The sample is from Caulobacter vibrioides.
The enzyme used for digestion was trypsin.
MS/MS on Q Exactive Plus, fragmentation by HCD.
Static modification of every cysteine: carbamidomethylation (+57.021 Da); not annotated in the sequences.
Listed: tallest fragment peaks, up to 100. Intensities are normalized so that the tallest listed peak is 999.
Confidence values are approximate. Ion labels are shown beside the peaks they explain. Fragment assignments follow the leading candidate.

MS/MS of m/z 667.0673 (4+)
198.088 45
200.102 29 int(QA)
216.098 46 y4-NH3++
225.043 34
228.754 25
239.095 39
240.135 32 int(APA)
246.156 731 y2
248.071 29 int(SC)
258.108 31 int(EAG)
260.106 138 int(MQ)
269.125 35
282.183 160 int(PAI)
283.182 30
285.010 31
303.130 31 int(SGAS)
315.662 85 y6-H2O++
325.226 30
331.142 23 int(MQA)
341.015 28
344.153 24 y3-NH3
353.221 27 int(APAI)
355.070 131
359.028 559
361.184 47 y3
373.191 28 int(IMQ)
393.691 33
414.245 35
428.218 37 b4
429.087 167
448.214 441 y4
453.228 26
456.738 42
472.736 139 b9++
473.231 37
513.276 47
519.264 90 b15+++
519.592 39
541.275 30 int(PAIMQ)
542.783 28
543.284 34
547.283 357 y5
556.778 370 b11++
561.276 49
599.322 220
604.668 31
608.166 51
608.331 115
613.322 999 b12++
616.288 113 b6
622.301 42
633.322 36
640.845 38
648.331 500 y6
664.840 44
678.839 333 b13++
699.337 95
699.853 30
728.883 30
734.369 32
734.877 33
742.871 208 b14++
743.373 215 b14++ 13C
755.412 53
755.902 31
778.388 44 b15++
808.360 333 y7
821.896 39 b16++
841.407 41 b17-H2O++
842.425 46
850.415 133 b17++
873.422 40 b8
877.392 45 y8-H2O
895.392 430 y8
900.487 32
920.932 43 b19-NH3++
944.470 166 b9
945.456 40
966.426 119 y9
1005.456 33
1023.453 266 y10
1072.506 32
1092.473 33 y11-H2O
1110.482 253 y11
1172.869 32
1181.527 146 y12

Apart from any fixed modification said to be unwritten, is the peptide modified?
No, none.

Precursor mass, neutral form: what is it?
With 1.00728 as the proton mass, (m/z − 1.00728) × 4 = 2664.240 Da.

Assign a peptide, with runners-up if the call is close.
{"AREAGMKEAPAIMQASGASCTVSDAR": "confident, 99%"}

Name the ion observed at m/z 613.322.
m/z 613.322 represents b12++, namely the first 12 residues (AREAGMKEAPAI), charge 2+.

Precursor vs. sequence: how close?
The expected m/z is 667.0677, making the error -0.6 ppm.

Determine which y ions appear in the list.
y2, y3, y4, y5, y6, y7, y8, y9, y10, y11 and y12.

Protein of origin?
Uncharacterized protein (CCNA_00398, A0A0H3C6R0), residues 42 to 67.